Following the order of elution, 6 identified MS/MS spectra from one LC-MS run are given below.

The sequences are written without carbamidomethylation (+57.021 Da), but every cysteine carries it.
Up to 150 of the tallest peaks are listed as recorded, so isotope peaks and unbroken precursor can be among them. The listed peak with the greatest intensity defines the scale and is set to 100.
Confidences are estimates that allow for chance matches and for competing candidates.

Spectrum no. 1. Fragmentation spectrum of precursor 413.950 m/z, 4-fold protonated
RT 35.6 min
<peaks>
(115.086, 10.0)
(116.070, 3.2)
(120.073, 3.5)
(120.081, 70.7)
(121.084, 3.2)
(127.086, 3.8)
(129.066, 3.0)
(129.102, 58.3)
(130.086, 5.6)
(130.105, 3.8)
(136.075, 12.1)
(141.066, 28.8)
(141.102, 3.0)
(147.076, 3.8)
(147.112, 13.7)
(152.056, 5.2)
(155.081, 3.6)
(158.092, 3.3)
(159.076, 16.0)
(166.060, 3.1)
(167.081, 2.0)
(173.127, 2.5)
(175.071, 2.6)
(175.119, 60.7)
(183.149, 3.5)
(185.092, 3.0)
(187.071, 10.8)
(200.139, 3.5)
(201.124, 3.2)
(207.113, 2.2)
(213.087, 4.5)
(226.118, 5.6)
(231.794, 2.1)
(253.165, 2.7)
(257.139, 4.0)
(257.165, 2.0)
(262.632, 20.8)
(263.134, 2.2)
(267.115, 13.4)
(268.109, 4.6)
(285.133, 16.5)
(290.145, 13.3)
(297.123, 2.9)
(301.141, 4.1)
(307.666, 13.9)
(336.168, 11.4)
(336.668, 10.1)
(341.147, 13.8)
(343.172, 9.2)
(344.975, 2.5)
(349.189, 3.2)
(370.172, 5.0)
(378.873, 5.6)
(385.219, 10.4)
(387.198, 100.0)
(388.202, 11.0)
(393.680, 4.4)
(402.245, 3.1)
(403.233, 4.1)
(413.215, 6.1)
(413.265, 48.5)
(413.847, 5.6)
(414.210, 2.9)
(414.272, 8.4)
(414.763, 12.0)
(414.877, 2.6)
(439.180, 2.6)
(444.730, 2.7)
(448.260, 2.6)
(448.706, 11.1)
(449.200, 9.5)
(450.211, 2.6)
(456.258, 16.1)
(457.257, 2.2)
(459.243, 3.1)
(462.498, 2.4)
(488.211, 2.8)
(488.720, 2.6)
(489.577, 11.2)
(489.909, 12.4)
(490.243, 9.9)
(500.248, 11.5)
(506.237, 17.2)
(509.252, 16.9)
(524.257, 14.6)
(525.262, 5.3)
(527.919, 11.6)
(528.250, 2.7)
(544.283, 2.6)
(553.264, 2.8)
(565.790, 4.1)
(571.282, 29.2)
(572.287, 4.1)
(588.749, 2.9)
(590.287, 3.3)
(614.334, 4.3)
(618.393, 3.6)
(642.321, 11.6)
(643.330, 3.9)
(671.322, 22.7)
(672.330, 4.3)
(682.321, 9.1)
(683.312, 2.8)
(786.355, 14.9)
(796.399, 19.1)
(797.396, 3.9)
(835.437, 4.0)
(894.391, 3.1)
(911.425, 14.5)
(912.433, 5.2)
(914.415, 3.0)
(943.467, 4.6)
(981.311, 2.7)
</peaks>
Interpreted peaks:
175.119	y1
290.145	y2
387.198	y3
524.257	y4
262.632	y4 2+
671.322	y5
336.168	y5 2+
786.355	y6
393.680	y6 2+
914.415	y7
506.237	y8 2+
489.577	y12 3+
527.919	y13 3+
187.071	b2
456.258	b4
571.282	b5
642.321	b6
682.321	b12 2+
158.092	y1-NH3
370.172	y3-NH3
448.706	y7-H2O 2+
449.200	y7-NH3 2+
159.076	a2
185.092	int. PD-CO
213.087	int. PD
226.118	int. PQ
257.139	int. FH-CO
285.133	int. FH
341.147	int. PQD
343.172	int. RDA
385.219	int. DIR
488.211	int. PQDF
500.248	int. DIRD
120.081	immonium F
121.084	immonium F isotope
263.134	y4 2+ isotope
336.668	y5 2+ isotope
388.202	y3 isotope
457.257	b4 isotope
489.909	y12 3+ isotope
490.243	y12 3+ 2nd isotope
525.262	y4 isotope
528.250	y13 3+ isotope
572.287	b5 isotope
672.330	y5 isotope
ID: ADIRDAPQDFHPDR (firm, 99%)
Mods: none
Chemical formula: C70H105N23O24
Explained intensity: 59%

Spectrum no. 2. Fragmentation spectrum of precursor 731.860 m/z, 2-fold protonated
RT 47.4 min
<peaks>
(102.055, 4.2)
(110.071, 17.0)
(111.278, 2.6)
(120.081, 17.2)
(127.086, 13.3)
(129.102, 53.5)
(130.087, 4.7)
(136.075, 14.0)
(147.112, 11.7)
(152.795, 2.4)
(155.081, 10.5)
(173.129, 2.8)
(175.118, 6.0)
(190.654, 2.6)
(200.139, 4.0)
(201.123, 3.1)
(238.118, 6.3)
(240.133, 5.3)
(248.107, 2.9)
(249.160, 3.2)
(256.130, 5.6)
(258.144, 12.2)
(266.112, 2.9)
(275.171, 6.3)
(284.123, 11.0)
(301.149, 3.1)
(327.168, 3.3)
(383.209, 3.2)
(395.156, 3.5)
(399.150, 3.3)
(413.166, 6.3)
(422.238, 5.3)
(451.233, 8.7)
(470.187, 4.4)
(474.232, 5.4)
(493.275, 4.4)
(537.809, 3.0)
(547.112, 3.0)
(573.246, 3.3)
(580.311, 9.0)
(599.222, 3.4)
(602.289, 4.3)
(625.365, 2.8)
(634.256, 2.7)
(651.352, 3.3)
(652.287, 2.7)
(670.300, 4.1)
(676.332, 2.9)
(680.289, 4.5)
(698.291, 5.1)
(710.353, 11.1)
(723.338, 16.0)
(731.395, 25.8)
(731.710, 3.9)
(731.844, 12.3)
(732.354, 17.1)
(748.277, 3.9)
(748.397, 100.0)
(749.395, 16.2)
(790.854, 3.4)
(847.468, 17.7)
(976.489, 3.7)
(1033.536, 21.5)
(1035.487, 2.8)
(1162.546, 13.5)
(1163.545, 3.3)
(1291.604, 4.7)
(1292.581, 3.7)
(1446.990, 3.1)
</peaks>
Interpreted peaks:
147.112	y1
275.171	y2
422.238	y3
493.275	y4
580.311	y5
651.352	y6
748.397	y7
847.468	y8
976.489	y9
1033.536	y10
1291.604	y12
301.149	b2
129.102	y1-H2O
130.087	y1-NH3
258.144	y2-NH3
284.123	b2-NH3
413.166	b3-NH3
470.187	b4-NH3
599.222	b5-NH3
698.291	b6-NH3
723.338	parent-NH3 2+
238.118	int. PAS-H2O
256.130	int. PAS
327.168	int. PASA
474.232	int. PASAF
602.289	int. PASAFQ
102.055	immonium E
120.081	immonium F
749.395	y7 isotope
ID: [Carbamyl]-KEEGEVPASAFQK (firm, 99%)
Mods: carbamylation on the N-terminus
Chemical formula: C63H99N17O23
Explained intensity: 60%

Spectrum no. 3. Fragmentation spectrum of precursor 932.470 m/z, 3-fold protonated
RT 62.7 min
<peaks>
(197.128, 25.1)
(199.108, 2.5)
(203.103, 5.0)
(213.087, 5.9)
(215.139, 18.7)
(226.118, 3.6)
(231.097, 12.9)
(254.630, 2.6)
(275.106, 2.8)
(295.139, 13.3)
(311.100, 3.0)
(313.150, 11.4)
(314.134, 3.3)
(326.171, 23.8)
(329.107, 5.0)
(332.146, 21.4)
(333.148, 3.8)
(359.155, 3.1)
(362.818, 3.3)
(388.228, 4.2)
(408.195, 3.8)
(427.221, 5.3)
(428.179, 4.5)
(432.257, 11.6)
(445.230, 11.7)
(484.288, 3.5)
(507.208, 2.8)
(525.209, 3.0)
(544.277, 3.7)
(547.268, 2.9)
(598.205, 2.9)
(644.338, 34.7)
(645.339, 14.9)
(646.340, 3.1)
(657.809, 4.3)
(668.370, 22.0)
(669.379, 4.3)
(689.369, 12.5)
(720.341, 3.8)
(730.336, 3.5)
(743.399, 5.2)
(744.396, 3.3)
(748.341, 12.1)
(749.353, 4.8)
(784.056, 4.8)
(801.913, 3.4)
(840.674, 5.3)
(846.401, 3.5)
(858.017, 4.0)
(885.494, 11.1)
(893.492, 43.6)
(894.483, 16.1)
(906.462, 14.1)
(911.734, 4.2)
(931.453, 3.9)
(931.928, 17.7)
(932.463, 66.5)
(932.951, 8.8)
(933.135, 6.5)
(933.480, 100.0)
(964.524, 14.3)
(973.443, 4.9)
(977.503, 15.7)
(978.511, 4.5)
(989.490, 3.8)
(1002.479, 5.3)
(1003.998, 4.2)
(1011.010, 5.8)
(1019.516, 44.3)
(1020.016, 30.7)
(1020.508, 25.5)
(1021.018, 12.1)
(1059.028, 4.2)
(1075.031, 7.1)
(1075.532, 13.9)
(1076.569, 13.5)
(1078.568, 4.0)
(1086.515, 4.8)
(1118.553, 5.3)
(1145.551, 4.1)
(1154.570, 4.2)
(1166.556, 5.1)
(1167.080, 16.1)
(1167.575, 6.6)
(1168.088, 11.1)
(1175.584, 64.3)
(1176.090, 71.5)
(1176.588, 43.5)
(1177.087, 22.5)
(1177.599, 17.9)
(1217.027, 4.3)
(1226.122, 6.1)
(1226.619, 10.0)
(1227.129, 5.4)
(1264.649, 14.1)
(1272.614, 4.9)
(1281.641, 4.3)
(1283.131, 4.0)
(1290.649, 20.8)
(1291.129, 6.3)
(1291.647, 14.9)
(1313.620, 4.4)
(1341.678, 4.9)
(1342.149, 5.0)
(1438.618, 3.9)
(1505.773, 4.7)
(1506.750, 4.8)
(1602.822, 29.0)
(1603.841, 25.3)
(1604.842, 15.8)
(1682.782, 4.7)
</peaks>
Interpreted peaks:
484.288	y4
668.370	y6
893.492	y8
964.524	y9
1078.568	y10
1264.649	y11
1505.773	y13
1602.822	y14
801.913	y14 2+
1019.516	y18 2+
1175.584	y21 2+
1226.122	y22 2+
1290.649	y23 2+
215.139	b2
445.230	b4
1011.010	y18-NH3 2+
1075.031	y19-NH3 2+
1118.553	y20-NH3 2+
1167.080	y21-NH3 2+
1281.641	y23-H2O 2+
197.128	b2-H2O
326.171	b3-H2O
427.221	b4-H2O
1272.614	b23-NH3 2+
199.108	int. TP
203.103	int. TE-CO
213.087	int. TE-H2O
226.118	int. QP
231.097	int. TE
295.139	int. PSQ-H2O
313.150	int. PSQ
314.134	int. TET-H2O
332.146	int. TET
333.148	int. TET isotope
669.379	y6 isotope
1020.016	y18 2+ isotope
1075.532	y19-NH3 2+ isotope
1167.575	y21-NH3 2+ isotope
1176.090	y21 2+ isotope
1176.588	y21 2+ 2nd isotope
1177.087	y21 2+ 3rd isotope
1226.619	y22 2+ isotope
1227.129	y22 2+ 2nd isotope
ID: ITETPSQPNSHPIQWNAPQPSHISK via the M+1 peak (good, 90%)
Mods: none
Chemical formula: C123H188N36O39
Explained intensity: 51%

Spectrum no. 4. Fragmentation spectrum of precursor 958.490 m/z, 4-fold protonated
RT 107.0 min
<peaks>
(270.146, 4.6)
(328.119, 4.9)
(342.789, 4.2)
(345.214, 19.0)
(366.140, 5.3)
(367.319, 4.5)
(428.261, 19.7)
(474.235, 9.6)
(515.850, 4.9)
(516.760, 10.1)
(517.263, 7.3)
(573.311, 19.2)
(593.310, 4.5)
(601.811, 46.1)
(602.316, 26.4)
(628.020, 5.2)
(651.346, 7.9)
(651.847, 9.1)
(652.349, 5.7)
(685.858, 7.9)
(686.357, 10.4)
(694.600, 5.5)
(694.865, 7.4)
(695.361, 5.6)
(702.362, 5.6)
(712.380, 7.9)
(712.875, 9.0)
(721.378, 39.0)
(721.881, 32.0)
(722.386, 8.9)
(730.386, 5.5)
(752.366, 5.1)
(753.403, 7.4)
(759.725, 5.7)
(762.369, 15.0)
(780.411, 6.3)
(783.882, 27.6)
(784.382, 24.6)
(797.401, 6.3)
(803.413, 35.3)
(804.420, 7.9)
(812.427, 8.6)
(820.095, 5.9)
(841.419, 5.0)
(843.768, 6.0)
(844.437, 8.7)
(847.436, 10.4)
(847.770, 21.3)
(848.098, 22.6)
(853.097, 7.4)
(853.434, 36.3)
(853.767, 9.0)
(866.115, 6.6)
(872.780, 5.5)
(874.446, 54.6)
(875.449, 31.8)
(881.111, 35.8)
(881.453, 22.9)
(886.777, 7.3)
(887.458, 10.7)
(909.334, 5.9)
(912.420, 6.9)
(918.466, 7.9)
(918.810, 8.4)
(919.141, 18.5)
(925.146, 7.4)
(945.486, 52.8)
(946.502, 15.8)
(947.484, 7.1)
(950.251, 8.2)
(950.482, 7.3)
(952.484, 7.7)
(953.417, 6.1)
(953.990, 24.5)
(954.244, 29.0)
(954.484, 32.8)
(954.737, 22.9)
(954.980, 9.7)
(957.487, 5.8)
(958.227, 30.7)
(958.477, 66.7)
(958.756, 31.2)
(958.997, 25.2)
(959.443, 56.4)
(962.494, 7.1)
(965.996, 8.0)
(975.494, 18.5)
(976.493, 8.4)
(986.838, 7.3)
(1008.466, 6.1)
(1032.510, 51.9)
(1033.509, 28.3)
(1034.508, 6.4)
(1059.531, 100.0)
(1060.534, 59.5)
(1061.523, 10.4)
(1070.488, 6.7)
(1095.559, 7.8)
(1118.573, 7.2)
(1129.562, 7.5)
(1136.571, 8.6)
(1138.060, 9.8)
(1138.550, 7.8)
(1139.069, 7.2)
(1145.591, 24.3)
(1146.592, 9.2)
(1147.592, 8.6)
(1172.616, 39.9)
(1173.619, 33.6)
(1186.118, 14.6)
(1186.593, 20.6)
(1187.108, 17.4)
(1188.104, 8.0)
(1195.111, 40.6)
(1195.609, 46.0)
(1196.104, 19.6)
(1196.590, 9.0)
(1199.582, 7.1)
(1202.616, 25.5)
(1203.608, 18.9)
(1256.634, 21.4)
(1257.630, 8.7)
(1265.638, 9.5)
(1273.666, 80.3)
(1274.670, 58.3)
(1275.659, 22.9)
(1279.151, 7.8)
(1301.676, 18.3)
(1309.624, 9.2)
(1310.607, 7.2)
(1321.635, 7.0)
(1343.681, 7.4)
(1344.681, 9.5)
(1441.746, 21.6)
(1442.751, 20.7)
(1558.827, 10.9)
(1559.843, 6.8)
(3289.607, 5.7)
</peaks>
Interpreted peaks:
345.214	y3
702.362	y6
803.413	y7
874.446	y8
945.486	y9
1059.531	y10
1172.616	y11
1273.666	y12
1344.681	y13
1441.746	y14
721.378	y14 2+
950.482	y18 2+
1136.571	y21 2+
1186.118	y22 2+
843.768	y24 3+
952.484	y28 3+
428.261	b4
812.427	b8
975.494	b9
1032.510	b10
516.760	b10 2+
1145.591	b11
573.311	b11 2+
1202.616	b12
601.811	b12 2+
1301.676	b13
651.346	b13 2+
694.865	b14 2+
730.386	b15 2+
1558.827	b16
965.996	b19 2+
1138.060	b22 2+
1195.111	b23 2+
1279.151	b25 2+
853.097	b25 3+
886.777	b26 3+
962.494	b28 3+
1256.634	y12-NH3
712.380	y14-H2O 2+
712.875	y14-NH3 2+
593.310	b12-NH3 2+
685.858	b14-H2O 2+
686.357	b14-NH3 2+
1129.562	b22-NH3 2+
1186.593	b23-NH3 2+
953.990	parent-NH3 4+
270.146	int. PAT
517.263	b10 2+ isotope
602.316	b12 2+ isotope
651.847	b13 2+ isotope
652.349	b13 2+ 2nd isotope
695.361	b14 2+ isotope
721.881	y14 2+ isotope
722.386	y14 2+ 2nd isotope
804.420	y7 isotope
853.434	b25 3+ isotope
853.767	b25 3+ 2nd isotope
875.449	y8 isotope
954.244	parent-NH3 4+ isotope
976.493	b9 isotope
1033.509	b10 isotope
1034.508	b10 2nd isotope
1060.534	y10 isotope
1146.592	b11 isotope
1147.592	b11 2nd isotope
1173.619	y11 isotope
1195.609	b23 2+ isotope
1196.104	b23 2+ 2nd isotope
1257.630	y12-NH3 isotope
1274.670	y12 isotope
1442.751	y14 isotope
1559.843	b16 isotope
ID: TGLRPGTEYGIGVSAVKEDKESNPATINAATELDTPK via the M+1 peak (good, 90%)
Mods: none
Chemical formula: C164H269N45O60
Explained intensity: 64%

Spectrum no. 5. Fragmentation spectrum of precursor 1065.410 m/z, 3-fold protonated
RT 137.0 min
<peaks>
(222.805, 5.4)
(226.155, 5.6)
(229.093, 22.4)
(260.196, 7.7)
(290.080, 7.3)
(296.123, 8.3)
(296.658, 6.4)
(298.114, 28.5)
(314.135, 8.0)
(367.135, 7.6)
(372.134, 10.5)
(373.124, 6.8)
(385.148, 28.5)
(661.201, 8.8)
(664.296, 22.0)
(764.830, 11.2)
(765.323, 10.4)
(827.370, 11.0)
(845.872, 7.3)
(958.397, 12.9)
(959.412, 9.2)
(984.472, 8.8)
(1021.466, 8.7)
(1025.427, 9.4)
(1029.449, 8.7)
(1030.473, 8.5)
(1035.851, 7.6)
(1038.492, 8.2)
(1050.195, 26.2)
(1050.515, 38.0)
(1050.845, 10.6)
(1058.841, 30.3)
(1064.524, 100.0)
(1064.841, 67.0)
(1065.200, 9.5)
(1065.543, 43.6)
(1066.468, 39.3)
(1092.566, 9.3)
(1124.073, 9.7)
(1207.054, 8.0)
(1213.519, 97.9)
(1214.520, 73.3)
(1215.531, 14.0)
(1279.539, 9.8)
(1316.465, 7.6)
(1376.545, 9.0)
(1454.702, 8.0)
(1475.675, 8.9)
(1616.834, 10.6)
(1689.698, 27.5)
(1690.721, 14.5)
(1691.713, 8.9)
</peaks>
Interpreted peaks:
260.196	y2
664.296	y5
958.397	y7
1213.519	y10
1689.698	y14
229.093	b2
298.114	b3-H2O
385.148	b4-H2O
290.080	int. EC
296.123	int. PES-H2O
314.135	int. PES
372.134	int. PNC
661.201	int. PECNC
1214.520	y10 isotope
1215.531	y10 2nd isotope
ID: [Carbamyl]-GQSSPNCAPECNCPESYPSAMYCDELK (good, 90%)
Mods: carbamylation on the N-terminus
Chemical formula: C128H192N36O50S5
Explained intensity: 38%

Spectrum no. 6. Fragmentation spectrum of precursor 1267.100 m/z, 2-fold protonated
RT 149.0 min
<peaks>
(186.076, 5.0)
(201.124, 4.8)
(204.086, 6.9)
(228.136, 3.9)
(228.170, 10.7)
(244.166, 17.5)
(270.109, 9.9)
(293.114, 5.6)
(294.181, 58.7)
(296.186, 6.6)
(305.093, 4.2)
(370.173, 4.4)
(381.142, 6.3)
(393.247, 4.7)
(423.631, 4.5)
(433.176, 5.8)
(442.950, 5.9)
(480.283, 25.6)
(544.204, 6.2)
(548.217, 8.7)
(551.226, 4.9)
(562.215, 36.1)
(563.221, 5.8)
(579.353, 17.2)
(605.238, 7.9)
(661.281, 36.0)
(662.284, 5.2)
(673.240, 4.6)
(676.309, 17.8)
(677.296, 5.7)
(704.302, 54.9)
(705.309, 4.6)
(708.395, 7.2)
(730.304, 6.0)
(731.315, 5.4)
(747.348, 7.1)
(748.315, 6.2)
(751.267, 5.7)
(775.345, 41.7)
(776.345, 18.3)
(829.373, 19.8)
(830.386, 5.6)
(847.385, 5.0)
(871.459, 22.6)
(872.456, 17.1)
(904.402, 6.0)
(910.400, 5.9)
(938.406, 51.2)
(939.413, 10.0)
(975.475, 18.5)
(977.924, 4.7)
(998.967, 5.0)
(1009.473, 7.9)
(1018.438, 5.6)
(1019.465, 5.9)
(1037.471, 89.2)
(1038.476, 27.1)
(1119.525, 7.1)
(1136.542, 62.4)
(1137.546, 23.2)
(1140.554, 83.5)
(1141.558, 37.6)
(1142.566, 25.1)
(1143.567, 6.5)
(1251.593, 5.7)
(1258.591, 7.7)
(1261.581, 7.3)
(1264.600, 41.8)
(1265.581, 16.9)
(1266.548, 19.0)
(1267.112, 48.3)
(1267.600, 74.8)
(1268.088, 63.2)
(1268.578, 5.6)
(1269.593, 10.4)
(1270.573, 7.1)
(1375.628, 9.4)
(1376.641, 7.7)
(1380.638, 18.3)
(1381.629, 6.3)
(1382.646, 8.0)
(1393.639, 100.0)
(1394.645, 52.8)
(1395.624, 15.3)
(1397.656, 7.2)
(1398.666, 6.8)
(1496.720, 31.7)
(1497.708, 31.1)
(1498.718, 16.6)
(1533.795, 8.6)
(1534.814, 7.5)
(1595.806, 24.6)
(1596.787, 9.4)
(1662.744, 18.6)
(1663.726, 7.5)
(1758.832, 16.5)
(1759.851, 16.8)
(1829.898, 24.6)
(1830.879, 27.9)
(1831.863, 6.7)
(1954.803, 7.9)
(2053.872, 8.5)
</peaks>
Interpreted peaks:
294.181	y2
393.247	y3
480.283	y4
579.353	y5
708.395	y6
871.459	y7
1140.554	y10
1269.593	y11
1397.656	y12
1496.720	y13
1595.806	y14
1758.832	y15
1829.898	y16
548.217	b5
605.238	b6
704.302	b7
775.345	b8
938.406	b9
1037.471	b10
1136.542	b11
1264.600	b12
1393.639	b13
1662.744	b16
977.924	b18 2+
1251.593	y11-H2O
1380.638	y12-NH3
370.173	b4-H2O
1019.465	b10-H2O
1119.525	b11-NH3
1375.628	b13-H2O
904.402	b17-H2O 2+
1018.438	b19-H2O 2+
676.309	a7
747.348	a8
1009.473	a10
1258.591	parent-NH3 2+
228.136	int. VQ
228.170	int. VK
270.109	int. PGD
293.114	int. YE
305.093	int. GSC
562.215	int. PGDYE
661.281	int. PGDYEV
563.221	int. PGDYE isotope
662.284	int. PGDYEV isotope
705.309	b7 isotope
776.345	b8 isotope
872.456	y7 isotope
939.413	b9 isotope
1038.476	b10 isotope
1137.546	b11 isotope
1141.558	y10 isotope
1142.566	y10 2nd isotope
1143.567	y10 3rd isotope
1376.641	b13-H2O isotope
1394.645	b13 isotope
1398.666	y12 isotope
ID: KDGSCGVAYVVQEPGDYEVSVKF (firm, 99%)
Mods: only the fixed ones
Chemical formula: C112H169N27O38S
Explained intensity: 68%

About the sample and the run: The sample was obtained from Homo sapiens. Experimental condition: material: saphenous vein tissue; clinical group: varicose vein; extract: 4 M guanidine hydrochloride extract. Fragmentation was done with HCD.